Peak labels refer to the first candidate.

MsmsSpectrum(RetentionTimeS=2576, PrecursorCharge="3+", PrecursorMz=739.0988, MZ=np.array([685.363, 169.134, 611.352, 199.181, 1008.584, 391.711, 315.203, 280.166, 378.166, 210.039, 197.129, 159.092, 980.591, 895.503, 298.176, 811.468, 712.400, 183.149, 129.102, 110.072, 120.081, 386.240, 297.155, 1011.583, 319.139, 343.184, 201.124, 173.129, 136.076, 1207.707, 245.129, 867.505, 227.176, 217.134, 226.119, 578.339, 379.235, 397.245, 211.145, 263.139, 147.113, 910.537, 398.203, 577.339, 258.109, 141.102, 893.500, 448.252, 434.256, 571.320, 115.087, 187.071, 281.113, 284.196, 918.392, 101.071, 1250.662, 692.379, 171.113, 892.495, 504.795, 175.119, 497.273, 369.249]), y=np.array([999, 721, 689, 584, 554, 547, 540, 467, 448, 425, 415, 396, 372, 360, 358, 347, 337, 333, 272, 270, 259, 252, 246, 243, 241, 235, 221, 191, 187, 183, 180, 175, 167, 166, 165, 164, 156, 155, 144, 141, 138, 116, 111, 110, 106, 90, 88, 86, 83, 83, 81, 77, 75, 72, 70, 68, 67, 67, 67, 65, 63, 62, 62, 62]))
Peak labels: 685.363 = b6+, 169.134 = int(PV-CO), 611.352 = y6+, 199.181 = int(LL-CO), 1008.584 = b9+, 391.711 = b7++, 315.203 = y3+, 197.129 = int(PV), 980.591 = a9+, 895.503 = b8+, 298.176 = y3-NH3+, 811.468 = y8+, 712.400 = y7+, 183.149 = int(PL-CO), 129.102 = y1-H2O+, 386.240 = y4+, 297.155 = int(PQA), 1011.583 = y10+, 343.184 = b6++, 201.124 = y2-NH3+, 1207.707 = y12+, 867.505 = a8+, 227.176 = int(LL), 226.119 = int(PQ), 397.245 = int(PVTV), 211.145 = int(PL), 147.113 = y1+, 910.537 = y9+, 398.203 = int(SVNP), 448.252 = b8++, 571.320 = b5+, 101.071 = imm(Q), 504.795 = b9++, 497.273 = y5-NH3+
First choice: LRDSVNPLLPVTVVTPQAPAK
Match confidence: very strong
Also possible: none close
Modifications: none; Precursor error: +0.4 ppm; Explained intensity: 68%; Bond coverage: 13 of 20; Order taken from the database: L1-V5, P10-V11, P16-Q17, P19-A20

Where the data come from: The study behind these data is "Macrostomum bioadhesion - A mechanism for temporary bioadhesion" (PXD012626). The specimen is from Macrostomum lignano. Experimental condition: strain: DV1. The sample was digested using trypsin. Tandem mass spectra were obtained on Q Exactive by means of HCD fragmentation.